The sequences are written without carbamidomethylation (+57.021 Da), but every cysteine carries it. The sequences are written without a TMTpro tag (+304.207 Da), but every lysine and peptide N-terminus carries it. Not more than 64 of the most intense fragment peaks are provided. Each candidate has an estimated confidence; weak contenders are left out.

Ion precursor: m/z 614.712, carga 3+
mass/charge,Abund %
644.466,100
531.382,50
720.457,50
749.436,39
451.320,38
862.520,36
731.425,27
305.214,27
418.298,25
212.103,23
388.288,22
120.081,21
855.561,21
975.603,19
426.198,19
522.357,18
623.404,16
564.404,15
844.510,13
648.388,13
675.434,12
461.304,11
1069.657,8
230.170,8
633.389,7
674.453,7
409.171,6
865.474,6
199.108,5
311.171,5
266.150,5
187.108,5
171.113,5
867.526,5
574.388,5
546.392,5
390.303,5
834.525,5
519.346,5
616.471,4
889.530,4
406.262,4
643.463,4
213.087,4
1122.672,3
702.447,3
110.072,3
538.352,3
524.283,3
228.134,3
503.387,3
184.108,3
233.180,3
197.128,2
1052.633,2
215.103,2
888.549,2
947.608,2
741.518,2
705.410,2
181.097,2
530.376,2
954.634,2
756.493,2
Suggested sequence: TLETLLFPTAK (prob. 99%)
Modified residues: only the fixed ones; Calculated mass: 1841.1159 Da; Explained intensity: 46%; Bonds covered: 10 of 10; Source protein: Ras GTPase-activating-like protein IQGAP2 isoform X2 (IQGAP2, A0A9F2R546); Observed mass: 1841.114 Da
Matched peaks: 451.320: y1, 522.357: y2, 623.404: y3, 720.457: y4, 867.526: y5, 406.262: b1, 519.346: b2, 648.388: b3, 749.436: b4, 862.520: b5, 975.603: b6, 1122.672: b7, 702.447: y4-H2O, 731.425: b4-H2O, 844.510: b5-H2O, 834.525: a5, 947.608: a6, 171.113: internal PT-CO, 181.097: internal PT-H2O, 199.108: internal PT, 120.081: imm F, 305.214: cleaved tag

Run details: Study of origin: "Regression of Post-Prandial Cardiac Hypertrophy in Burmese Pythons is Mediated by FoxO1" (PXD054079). Sample source (organism): Python bivittatus. Recorded for this sample: material: heart ventricle tissue; mixed: pooled feeding timepoints (TMT multiplex). Proteins were cut into peptides with trypsin. The peptides were measured on Q Exactive HF-X. The peak lists were processed by MaxQuant, which moves fragments of known charge to their 1+ m/z.